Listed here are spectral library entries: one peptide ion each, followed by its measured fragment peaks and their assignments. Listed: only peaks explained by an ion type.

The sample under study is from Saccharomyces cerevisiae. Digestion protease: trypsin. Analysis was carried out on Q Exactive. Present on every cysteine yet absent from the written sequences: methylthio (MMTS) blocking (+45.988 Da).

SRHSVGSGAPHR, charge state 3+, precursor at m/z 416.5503
175.119:82 = y(1)
191.102:30 = b(3)^2
205.119:35 = y(3)^2
234.621:24 = b(4)^2
235.118:23 = internal-PH
312.177:31 = y(2)
409.230:100 = y(3)
468.230:36 = b(4)
537.285:29 = y(5)
624.315:37 = b(6)
681.339:94 = y(7)
Certainty: 99%

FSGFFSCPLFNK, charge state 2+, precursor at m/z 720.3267
120.080:100 = immonium F
129.102:9 = y(1)-H2O
147.112:8 = y(1)
183.147:3 = internal-PL-CO
207.112:23 = a(2)
211.143:7 = internal-PL
217.096:8 = b(2)-H2O
235.107:12 = b(2)
261.156:14 = y(2)
274.118:20 = b(3)-H2O
292.128:14 = b(3)
408.224:12 = y(3)
618.358:26 = y(5)
767.352:8 = y(6)
854.388:17 = y(7)
1001.441:16 = y(8)
1205.536:6 = y(10)
1206.536:7 = y(10) iso1
1292.561:6 = y(11)
Certainty: 99%

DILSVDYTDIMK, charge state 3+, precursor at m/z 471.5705
104.053:6 = immonium M
129.102:18 = y(1)-H2O
130.086:8 = y(1)-NH3
136.076:55 = immonium Y
147.112:10 = y(1)
159.111:8 = internal-SV-CO
187.107:6 = internal-SV
201.122:100 = a(2)
229.117:29 = b(2)
278.152:19 = y(2)
330.164:5 = internal-TDI
342.202:6 = b(3)
411.220:5 = b(4)-H2O
506.260:17 = y(4)
607.309:19 = y(5)
770.364:7 = y(6)
Certainty: 99%